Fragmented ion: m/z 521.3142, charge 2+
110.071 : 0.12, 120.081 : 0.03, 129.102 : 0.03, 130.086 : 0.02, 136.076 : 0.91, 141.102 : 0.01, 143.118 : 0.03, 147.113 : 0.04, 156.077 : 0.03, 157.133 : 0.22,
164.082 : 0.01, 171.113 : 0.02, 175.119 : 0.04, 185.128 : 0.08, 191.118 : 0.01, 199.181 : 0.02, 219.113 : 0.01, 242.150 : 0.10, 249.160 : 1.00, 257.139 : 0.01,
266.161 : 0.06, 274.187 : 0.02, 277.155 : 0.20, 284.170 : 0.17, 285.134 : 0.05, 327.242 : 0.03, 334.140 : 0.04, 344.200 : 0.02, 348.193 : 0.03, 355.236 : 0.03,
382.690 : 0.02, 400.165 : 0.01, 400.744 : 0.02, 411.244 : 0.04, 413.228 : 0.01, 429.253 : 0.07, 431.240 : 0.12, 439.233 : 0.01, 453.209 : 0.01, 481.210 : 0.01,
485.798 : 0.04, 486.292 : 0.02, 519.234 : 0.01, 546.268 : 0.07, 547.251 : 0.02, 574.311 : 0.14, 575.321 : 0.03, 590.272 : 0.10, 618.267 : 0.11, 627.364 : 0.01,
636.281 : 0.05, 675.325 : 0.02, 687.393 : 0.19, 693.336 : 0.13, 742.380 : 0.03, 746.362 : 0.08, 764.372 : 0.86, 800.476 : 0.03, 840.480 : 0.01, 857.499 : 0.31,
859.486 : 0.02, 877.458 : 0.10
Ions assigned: {"imm. Y": 136.076, "y7": 857.499, "a2": 157.133, "y5": 687.393, "y4": 574.311, "imm. H": 110.071, "b3": 242.150, "b2": 185.128, "y7^2": 429.253, "y3": 411.244, "y8^2": 485.798, "y1": 175.119, "a4": 327.242, "y6": 800.476, "b4": 355.236, "y5^2": 344.200, "y6^2": 400.744, "y2": 274.187, "y7-17": 840.480}
Peptide: ALGLLYHVR
Match confidence: 0.99
Monoisotopic mass: 1040.6131 Da; Error: +0.7 ppm; Bonds covered: 8 of 8; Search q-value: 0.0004; Termini: one end was not made by the enzyme

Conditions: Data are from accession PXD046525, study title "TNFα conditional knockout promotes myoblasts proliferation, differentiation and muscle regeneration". Species of origin: Mus musculus. Conditions of this sample: material: primary myoblasts; genotype: floxed control (Tnf flox); time: 2 days differentiation; extract: cytoplasmic protein fraction. Proteins were cut into peptides with trypsin. How were the spectra acquired? On Orbitrap Exploris 480, using HCD.